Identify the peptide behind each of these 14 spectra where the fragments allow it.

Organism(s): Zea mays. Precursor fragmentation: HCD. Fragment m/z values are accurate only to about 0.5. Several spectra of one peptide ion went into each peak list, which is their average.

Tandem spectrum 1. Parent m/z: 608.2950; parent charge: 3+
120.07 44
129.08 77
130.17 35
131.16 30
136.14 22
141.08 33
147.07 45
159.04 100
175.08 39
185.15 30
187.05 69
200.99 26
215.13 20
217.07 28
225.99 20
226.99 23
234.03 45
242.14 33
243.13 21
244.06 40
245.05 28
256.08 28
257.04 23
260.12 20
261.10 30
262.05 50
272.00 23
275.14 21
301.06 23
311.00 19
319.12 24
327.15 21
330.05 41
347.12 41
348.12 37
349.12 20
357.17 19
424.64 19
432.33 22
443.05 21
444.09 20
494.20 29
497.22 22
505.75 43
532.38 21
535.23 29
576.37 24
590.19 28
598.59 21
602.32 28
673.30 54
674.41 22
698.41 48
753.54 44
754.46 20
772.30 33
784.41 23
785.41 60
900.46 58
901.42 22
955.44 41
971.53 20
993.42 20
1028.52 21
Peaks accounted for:
* 147.07 = y1
* 275.14 = y2
* 535.23 = y4
* 993.42 = y8
* 497.22 = y8++
* 576.37 = y10++
* 698.41 = y12++
* 187.05 = b2
* 129.08 = y1-H2O
* 159.04 = a2
* 602.32 = p-H2O+++
* 120.07 = imm(F)
Best match: GEIQDESAEDDVFLKK
Est. probability: 99%
PTMs: none

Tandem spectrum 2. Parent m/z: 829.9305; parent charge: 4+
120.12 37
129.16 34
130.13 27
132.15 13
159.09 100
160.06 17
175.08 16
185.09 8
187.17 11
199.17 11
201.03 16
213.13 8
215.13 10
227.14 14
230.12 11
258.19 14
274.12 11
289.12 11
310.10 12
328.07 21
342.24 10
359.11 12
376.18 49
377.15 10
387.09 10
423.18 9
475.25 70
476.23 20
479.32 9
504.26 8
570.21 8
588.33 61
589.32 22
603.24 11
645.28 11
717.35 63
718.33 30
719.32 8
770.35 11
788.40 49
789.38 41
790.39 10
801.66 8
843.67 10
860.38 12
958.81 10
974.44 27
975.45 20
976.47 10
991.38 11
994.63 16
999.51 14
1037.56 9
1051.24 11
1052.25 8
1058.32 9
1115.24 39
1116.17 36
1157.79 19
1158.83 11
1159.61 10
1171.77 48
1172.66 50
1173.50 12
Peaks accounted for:
* 175.08 = y1
* 289.12 = y2
* 376.18 = y3
* 475.25 = y4
* 588.33 = y5
* 717.35 = y6
* 788.40 = y7
* 974.44 = y8
* 999.51 = b9
* 994.63 = b17++
* 1115.24 = b21++
* 770.35 = y7-H2O
* 359.11 = y3-NH3 or y6++
* 120.12 = imm(F)
* 159.09 = imm(W)
* 377.15 = y3 isotope
* 476.23 = y4 isotope
* 589.32 = y5 isotope
* 718.33 = y6 isotope
* 975.45 = y8 isotope
Best match: KIPETLFGIFFEEIN[+0.9840]HAGAGGIWAELVSNR
Est. probability: 90%
PTMs: deamidation on N15

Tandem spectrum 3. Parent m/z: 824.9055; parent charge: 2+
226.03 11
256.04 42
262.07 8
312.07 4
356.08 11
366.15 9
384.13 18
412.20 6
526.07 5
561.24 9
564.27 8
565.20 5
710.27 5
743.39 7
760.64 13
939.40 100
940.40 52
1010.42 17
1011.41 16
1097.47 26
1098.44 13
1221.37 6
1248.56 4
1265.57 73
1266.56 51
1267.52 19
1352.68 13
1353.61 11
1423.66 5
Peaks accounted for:
* 939.40 = y10
* 1010.42 = y11
* 1097.47 = y12
* 1265.57 = y14
* 1352.68 = y15
* 1423.66 = y16
* 760.64 = y17++
* 226.03 = b3
* 384.13 = b5
* 710.27 = b9
* 312.07 = y3-NH3
* 1248.56 = y14-NH3
* 366.15 = b5-H2O
* 356.08 = a5
* 940.40 = y10 isotope
* 1098.44 = y12 isotope
* 1266.56 = y14 isotope
* 1353.61 = y15 isotope
Best match: GAPASPASAPAENAGAGPR
Est. probability: 90%
PTMs: none

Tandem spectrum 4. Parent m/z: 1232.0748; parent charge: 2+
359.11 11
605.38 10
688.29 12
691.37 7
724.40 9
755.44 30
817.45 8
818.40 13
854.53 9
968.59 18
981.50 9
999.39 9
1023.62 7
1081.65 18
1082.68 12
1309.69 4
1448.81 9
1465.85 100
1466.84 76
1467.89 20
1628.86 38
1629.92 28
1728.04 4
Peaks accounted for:
* 755.44 = y7
* 854.53 = y8
* 968.59 = y9
* 1081.65 = y10
* 1465.85 = y14
* 1628.86 = y15
* 1728.04 = y16
* 1448.81 = y14-NH3
* 724.40 = y14-H2O++
* 817.45 = b7-H2O
* 818.40 = b7-NH3
* 981.50 = b8-NH3
* 1082.68 = y10 isotope
* 1466.84 = y14 isotope
* 1629.92 = y15 isotope
Best match: FDDDENVYPSSIINVTVGADHR
Est. probability: 90%
PTMs: none

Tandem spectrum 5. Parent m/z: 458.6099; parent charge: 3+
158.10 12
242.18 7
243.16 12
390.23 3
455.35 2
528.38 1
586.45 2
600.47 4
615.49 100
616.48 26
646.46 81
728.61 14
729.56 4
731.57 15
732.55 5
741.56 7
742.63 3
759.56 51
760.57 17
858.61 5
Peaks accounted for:
* 615.49 = y5
* 728.61 = y6
* 646.46 = b6
* 759.56 = b7
* 858.61 = b8
* 600.47 = b11++
* 158.10 = y1-NH3
* 741.56 = b7-H2O
* 731.57 = a7
* 616.48 = y5 isotope
* 729.56 = y6 isotope
* 742.63 = b7-H2O isotope
* 760.57 = b7 isotope
Best match: KFEIGALVELVR
Est. probability: 90%
PTMs: none

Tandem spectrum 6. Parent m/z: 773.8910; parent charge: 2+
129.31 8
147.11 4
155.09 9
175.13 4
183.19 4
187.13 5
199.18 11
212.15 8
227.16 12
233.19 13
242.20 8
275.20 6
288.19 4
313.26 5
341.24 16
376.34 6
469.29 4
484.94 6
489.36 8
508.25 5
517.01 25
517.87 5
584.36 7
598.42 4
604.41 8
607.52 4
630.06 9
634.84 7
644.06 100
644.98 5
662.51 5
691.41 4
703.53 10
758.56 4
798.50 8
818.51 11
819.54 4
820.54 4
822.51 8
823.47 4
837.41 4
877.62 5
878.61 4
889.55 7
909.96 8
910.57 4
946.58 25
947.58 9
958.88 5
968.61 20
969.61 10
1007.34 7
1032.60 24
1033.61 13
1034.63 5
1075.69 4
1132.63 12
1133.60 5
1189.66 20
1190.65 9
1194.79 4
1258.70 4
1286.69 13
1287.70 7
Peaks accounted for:
* 147.11 = y1
* 275.20 = y3
* 376.34 = y4
* 489.36 = y5
* 604.41 = y6
* 703.53 = y7
* 818.51 = y8
* 889.55 = y9
* 946.58 = y10
* 1075.69 = y11
* 1132.63 = y12
* 1189.66 = y13
* 1286.69 = y14
* 644.06 = y14++
* 341.24 = b3-NH3
* 584.36 = b6-NH3
* 233.19 = a2
* 819.54 = y8 isotope
* 947.58 = y10 isotope
* 1133.60 = y12 isotope
* 1190.65 = y13 isotope
* 1287.70 = y14 isotope
Best match: FLPGGEGADVDLTGAK
Est. probability: 99%
PTMs: none

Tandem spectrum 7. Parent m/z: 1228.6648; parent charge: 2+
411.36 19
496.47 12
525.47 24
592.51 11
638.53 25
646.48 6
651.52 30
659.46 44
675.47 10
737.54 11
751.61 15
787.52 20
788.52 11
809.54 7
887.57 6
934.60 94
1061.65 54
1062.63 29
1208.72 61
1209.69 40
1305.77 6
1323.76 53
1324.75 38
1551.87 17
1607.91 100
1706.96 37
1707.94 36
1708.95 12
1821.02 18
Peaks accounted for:
* 1061.65 = y10
* 1208.72 = y11
* 1323.76 = y12
* 1607.91 = y15
* 1706.96 = y16
* 1305.77 = y12-H2O
* 1062.63 = y10 isotope
* 1209.69 = y11 isotope
* 1324.75 = y12 isotope
* 1707.94 = y16 isotope
Best match: ILVDPVLVGNLDFGAPWLFDGAK
Est. probability: 60%

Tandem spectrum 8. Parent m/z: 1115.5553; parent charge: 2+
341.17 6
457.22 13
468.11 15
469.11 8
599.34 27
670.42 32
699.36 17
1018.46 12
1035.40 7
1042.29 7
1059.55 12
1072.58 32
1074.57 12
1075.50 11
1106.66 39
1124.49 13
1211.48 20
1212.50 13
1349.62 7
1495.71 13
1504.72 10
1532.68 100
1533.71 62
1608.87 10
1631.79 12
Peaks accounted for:
* 1124.49 = y9
* 1532.68 = y13
* 1631.79 = y14
* 599.34 = b5
* 1495.71 = b13
* 1608.87 = b14
* 670.42 = a6
* 1106.66 = p-H2O++
* 1533.71 = y13 isotope
Best match: KLEDIVPSSHNC[+57.0215]DIPHVNR
Est. probability: 90%
PTMs: carbamidomethylation on C12

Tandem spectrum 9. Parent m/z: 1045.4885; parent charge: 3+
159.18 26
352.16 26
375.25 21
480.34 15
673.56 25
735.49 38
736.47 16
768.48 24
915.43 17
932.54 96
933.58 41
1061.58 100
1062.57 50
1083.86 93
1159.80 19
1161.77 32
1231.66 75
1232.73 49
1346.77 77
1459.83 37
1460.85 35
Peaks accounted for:
* 352.16 = y6++
* 932.54 = y9
* 1061.58 = y10
* 1346.77 = y13
* 1459.83 = y14
* 1083.86 = y20++
* 915.43 = y9-NH3
* 1159.80 = y22-H2O++
* 1231.66 = y12 or b11
* 933.58 = y9 isotope
* 1062.57 = y10 isotope
* 1460.85 = y14 isotope
Best match: GYQFGM[+15.9949]VAVFDSVEELDAVEGDGKVEEAK
Est. probability: 90%
PTMs: oxidation on M6

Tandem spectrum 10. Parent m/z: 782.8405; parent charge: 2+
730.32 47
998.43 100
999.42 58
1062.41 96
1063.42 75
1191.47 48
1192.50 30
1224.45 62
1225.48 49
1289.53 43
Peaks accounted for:
* 730.32 = y6
* 1062.41 = y10
* 1191.47 = y11
* 1063.42 = y10 isotope
* 1192.50 = y11 isotope
Best match: FEPESSSAM[+15.9949]GFGFR
Est. probability: 60%

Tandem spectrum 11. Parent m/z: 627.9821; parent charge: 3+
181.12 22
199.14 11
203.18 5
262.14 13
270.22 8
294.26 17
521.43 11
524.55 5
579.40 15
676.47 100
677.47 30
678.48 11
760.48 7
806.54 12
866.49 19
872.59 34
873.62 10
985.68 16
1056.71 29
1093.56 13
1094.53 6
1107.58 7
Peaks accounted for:
* 579.40 = y5
* 676.47 = y6
* 1107.58 = b9
* 677.47 = y6 isotope
Best match: IPFHHEM[+15.9949]AQVPTFPSK
Est. probability: 60%

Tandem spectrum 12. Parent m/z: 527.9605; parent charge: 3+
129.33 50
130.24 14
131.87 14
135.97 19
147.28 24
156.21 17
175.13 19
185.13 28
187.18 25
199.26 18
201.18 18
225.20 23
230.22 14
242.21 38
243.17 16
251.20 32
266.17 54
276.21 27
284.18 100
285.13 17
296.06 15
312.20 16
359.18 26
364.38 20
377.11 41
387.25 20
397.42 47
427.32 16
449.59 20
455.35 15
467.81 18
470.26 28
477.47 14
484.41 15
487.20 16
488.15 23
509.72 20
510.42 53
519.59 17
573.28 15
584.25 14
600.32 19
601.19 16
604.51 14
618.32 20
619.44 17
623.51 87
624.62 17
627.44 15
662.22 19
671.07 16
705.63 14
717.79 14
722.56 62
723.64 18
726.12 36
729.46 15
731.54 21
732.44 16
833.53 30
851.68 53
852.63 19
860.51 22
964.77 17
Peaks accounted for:
* 147.28 = y1
* 284.18 = y2
* 397.42 = y3
* 199.26 = y3++
* 510.42 = y4
* 623.51 = y5
* 722.56 = y6
* 851.68 = y7
* 964.77 = y8
* 671.07 = y11++
* 242.21 = b2
* 618.32 = b5
* 860.51 = b7
* 266.17 = y2-H2O
* 726.12 = y12-H2O++
* 225.20 = b2-NH3
* 600.32 = b5-H2O
* 624.62 = y5 isotope
* 723.64 = y6 isotope
* 852.63 = y7 isotope
Best match: IQC[+57.0215]DTLEVLLIHK
Est. probability: 99%
PTMs: carbamidomethylation on C3

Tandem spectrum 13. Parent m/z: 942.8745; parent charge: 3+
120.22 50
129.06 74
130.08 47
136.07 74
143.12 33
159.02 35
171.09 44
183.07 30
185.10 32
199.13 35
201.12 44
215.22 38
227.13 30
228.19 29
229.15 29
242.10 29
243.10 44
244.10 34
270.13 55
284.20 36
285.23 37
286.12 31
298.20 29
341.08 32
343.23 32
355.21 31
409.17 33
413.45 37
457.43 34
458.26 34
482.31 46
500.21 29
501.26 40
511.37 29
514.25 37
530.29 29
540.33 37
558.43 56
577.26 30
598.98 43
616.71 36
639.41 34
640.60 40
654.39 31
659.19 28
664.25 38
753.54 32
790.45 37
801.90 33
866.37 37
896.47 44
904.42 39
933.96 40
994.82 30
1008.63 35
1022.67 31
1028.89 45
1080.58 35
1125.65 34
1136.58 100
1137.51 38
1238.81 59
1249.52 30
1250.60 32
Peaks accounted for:
* 457.43 = y3
* 558.43 = y4
* 1022.67 = y8
* 1136.58 = y10
* 1249.52 = y11
* 171.09 = b2
* 270.13 = b3
* 896.47 = b9
* 1238.81 = b12
* 129.06 = y1-H2O
* 143.12 = a2
* 242.10 = a3
* 120.22 = imm(F)
* 136.07 = imm(Y)
* 1137.51 = y10 isotope
Best match: IGVIESLLAKVDILILGGGMIYTFYK
Est. probability: 90%
PTMs: none

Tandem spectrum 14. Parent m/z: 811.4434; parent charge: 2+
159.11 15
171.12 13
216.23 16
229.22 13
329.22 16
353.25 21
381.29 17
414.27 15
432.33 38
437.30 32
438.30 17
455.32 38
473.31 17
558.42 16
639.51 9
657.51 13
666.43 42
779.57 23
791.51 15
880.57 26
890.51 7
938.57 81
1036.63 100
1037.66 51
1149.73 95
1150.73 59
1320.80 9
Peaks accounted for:
* 432.33 = y4
* 666.43 = y6
* 779.57 = y7
* 880.57 = y8
* 1036.63 = y10
* 1149.73 = y11
* 473.31 = b6
* 229.22 = y2-NH3
* 414.27 = y4-H2O
* 455.32 = b6-H2O
* 938.57 = b11-H2O
* 558.42 = a7
* 657.51 = a8
* 1037.66 = y10 isotope
* 1150.73 = y11 isotope
Best match: GSTGGILVGTLYAGEVK
Est. probability: 90%
PTMs: none